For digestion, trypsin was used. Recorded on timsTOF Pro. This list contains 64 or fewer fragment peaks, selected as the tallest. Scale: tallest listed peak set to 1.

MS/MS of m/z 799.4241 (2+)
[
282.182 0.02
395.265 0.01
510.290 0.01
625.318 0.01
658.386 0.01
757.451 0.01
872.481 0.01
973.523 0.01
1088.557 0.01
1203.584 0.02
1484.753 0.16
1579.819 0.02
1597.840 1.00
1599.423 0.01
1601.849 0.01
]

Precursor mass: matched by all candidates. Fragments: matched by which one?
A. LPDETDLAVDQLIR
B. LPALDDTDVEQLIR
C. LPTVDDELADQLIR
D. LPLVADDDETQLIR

Answer: B

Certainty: 0.99
Interpreted peaks: 282.18 is b_3; 395.27 is b_4; 510.29 is b_5; 625.32 is b_6; 658.39 is y_5; 757.45 is y_6; 872.48 is y_7; 973.52 is y_8; 1088.56 is y_9; 1203.58 is y_10; 1484.75 is y_13; 1597.84 is precursor